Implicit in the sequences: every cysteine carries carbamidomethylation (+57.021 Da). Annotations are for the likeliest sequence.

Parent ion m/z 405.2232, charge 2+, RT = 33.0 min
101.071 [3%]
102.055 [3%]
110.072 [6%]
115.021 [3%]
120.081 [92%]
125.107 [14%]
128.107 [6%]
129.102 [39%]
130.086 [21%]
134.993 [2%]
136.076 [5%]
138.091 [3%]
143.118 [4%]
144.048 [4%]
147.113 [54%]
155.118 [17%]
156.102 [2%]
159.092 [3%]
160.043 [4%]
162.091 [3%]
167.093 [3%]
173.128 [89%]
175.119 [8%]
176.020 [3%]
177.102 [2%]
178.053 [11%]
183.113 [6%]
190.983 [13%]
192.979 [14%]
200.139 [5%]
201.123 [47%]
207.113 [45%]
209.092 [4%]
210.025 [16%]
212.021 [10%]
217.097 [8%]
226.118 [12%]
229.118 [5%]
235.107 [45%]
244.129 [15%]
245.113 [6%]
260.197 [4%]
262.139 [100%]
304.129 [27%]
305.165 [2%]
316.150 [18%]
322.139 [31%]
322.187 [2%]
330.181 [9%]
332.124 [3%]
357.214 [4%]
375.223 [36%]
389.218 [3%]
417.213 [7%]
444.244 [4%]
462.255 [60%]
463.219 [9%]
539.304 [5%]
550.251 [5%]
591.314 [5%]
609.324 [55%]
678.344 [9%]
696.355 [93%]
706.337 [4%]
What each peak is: 120.081: imm(F), 129.102: y1-18, 130.086: y1-17, 147.113: y1, 173.128: a2, 183.113: b2-18, 201.123: b2, 207.113: internal-SF-28, 217.097: internal-SF-18, 229.118: internal-LD, 235.107: internal-SF, 244.129: y2-18, 245.113: y2-17, 262.139: y2, 304.129: internal-SFS-18, 305.165: y5^2, 316.150: internal-SLD, 322.139: internal-SFS, 330.181: b3-18, 357.214: y3-18, 375.223: y3, 417.213: b4-18, 444.244: y4-18, 462.255: y4, 463.219: internal-FSLD, 591.314: y5-18, 609.324: y5, 678.344: y6-18, 696.355: y6
First choice: LSFSLDK (confidence 99%)
Modifications: none
Order not fixed by the main ion series: none

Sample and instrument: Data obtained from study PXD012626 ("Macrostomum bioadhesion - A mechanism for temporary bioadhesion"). The sample originates from Macrostomum lignano. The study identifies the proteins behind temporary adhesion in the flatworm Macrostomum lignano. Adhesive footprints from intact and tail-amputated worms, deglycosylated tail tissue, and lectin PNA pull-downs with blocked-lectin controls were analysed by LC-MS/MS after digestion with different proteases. Proteolytic enzyme: trypsin. Fragmentation was carried out by HCD, with Q Exactive as the instrument.